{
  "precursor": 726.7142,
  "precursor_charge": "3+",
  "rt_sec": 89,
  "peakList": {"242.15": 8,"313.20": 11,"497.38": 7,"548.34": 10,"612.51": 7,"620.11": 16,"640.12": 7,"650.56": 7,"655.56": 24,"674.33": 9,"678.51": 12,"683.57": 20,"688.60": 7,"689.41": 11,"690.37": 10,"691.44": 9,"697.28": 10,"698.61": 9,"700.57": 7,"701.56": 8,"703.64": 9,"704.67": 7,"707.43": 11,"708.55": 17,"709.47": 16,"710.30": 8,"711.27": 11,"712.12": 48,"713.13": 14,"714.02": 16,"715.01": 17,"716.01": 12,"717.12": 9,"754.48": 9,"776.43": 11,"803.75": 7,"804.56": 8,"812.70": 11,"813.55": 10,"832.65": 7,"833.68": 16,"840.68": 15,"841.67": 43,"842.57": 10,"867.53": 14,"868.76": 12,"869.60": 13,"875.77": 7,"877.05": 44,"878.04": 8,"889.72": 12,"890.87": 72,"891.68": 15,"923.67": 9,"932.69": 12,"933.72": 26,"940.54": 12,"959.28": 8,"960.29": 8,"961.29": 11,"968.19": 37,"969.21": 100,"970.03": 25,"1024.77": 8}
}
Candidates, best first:
* IQALAGW[Oxidation]IAGQIGADVNHATR [35%]
Peak labels: y6 at 697.28, y13 2+ at 655.56, y14 2+ at 712.12, y16 2+ at 841.67, y17 2+ at 877.05, y18 2+ at 933.72, y19 2+ at 969.21, b2 at 242.15, b3 at 313.20, b5 at 497.38, b8 at 869.60, y16-H2O 2+ at 832.65, y12 2+ or b12 2+ at 620.11, y9 or b9 at 940.54

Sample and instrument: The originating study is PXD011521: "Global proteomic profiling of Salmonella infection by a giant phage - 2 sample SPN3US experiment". Peptides were produced with trypsin as the protease. Instrument | LTQ Orbitrap Velos. The fragment scans are low resolution (about ±0.5 m/z).